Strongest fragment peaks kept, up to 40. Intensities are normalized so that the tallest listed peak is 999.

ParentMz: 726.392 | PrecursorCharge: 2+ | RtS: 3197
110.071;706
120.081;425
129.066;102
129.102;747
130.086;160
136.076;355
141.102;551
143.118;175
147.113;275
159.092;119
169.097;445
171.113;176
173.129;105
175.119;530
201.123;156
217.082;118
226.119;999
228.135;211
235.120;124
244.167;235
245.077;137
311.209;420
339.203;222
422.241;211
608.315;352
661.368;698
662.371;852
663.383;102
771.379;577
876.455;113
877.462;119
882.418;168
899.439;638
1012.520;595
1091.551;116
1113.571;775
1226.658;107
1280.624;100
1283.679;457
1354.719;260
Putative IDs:
  PAGLTLQYGTAGFR	0.90
Mods: none
Chemical formula: C66H102N18O19
Calculated monoisotopic mass: 1450.7569 Da
Explained intensity: 63%
Bonds covered: 9 of 13
Taxon: Oryctolagus cuniculus
Precursor neutral mass: 1450.769 Da
Interpreted peaks: 226.119 is b3, 1113.571 is y10, 899.439 is y8, 1012.520 is y9, 771.379 is y7, 141.102 is a2, 175.119 is y1, 1283.679 is y12, 169.097 is b2, 120.081 is imm. F, 311.209 is a4, 136.076 is imm. Y, 608.315 is y6, 1354.719 is y13, 339.203 is b4, 422.241 is b5-H2O, 171.113 is internal GL, 143.118 is internal GL-CO, 882.418 is y8-NH3, 1226.658 is y11, 129.066 is internal AG, 663.383 is b7-H2O

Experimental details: Sampled organism(s): Oryctolagus cuniculus. Sample conditions: material: brain-derived extracellular vesicles. Proteins were digested with trypsin. Mass spectrometer: Orbitrap Exploris 240.